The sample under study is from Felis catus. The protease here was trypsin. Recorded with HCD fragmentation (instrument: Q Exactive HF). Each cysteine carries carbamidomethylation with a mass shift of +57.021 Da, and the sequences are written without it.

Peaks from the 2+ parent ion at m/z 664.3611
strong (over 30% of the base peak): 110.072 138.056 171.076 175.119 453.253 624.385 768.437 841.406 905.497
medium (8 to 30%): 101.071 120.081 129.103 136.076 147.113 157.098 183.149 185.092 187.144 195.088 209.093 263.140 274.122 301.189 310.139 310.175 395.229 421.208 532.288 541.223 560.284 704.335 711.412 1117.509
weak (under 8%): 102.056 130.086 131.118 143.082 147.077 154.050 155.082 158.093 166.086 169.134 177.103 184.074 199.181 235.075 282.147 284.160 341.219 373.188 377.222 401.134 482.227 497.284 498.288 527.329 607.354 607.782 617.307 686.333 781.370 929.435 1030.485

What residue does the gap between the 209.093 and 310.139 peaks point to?
Spacing 101.046 -> threonine (T), residue mass 101.048.

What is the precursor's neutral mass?
The neutral mass is 1326.708 Da, from (m/z − 1.00728) × 2.

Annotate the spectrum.
175.119: y_1, 527.329: y_5, 624.385: y_6, 711.412: y_7, 768.437: y_8, 905.497: y_9, 453.253: y_9++, 209.093: b_2, 310.139: b_3, 560.284: b_5, 617.307: b_6, 704.335: b_7, 158.093: y_1-NH3, 607.354: y_6-NH3, 686.333: b_7-H2O, 282.147: a_3, 532.288: a_5, 143.082: internal AA, 157.098: internal SP-CO, 185.092: internal SP, 195.088: internal HG, 395.229: internal SPPL, 101.071: imm Q, 110.072: imm H

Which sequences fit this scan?
(-17.03)-QPTIHGSPPLAAR - 0.99

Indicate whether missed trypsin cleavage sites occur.
Count: 0.

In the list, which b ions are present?
b2, b3, b5, b6 and b7.

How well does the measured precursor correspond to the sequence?
With a calculated m/z of 664.3595, the error comes to +2.4 ppm.

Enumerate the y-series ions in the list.
y1, y5, y6, y7, y8 and y9.